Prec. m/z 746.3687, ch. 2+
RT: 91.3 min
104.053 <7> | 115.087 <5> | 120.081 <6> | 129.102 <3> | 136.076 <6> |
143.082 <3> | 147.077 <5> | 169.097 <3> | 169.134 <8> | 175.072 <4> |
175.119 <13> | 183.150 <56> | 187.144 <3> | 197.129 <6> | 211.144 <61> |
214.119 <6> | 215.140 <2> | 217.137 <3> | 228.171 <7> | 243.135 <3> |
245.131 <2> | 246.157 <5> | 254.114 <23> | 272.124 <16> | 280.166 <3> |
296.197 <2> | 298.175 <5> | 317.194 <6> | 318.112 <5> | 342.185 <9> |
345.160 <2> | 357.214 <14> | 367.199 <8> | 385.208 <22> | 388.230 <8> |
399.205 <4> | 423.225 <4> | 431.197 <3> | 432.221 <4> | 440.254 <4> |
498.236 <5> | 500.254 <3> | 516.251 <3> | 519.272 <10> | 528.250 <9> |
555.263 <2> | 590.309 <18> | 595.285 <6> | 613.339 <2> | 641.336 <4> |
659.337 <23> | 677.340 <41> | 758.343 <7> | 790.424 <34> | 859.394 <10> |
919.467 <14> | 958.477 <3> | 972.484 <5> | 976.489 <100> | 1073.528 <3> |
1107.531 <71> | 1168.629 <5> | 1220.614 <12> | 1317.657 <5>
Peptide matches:
1. SSPLMGELSAMAAAR (prob. 99%)
Modifications: none
Molecular formula: C61H106N18O21S2
Calculated mass: 1490.7221 Da
Error: +0.5 ppm
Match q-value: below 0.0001
Source protein: NADH-quinone oxidoreductase chain 3 (nqo3, P29915)
Location: 650-664
Taxon: Paracoccus denitrificans
Peak labels: 976.489 y10, 1107.531 y11, 211.144 internal-PL, 183.150 internal-PL-CO, 677.340 y7, 790.424 y8, 659.337 y13++, 254.114 b3-H2O, 385.208 b4, 590.309 y6, 272.124 b3, 919.467 y9, 357.214 a4, 175.119 y1, 1220.614 y12, 519.272 y5, 342.185 internal-PLM, 528.250 internal-PLMGE, 367.199 b4-H2O, 388.230 y4, 104.053 imm M, 317.194 y3, 214.119 internal-AAA, 246.157 y2, 318.112 internal-MGE, 298.175 internal-SPL, 147.077 a2, 1317.657 y13, 498.236 b5-H2O, 115.087 internal-AA-CO, 641.336 internal-PLMGEL, 399.205 internal-PLMG, 175.072 b2, 280.166 internal-SPL-H2O, 431.197 internal-LMGE, 516.251 b5, 217.137 internal-LM-CO, 243.135 internal-EL, 143.082 internal-AA, 958.477 y10-H2O, 245.131 internal-LM, 215.140 internal-EL-CO, 555.263 b6-H2O, 345.160 internal-AMAA

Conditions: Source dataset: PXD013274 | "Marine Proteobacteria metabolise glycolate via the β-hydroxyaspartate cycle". Sample organism: Paracoccus denitrificans PD1222. Recorded for this sample: strain: PD1222; material: cells; time: mid-exponential phase; extract: SDS lysate, tryptic peptides (SP3). Digestion of the proteins employed trypsin. Recorded on Q Exactive.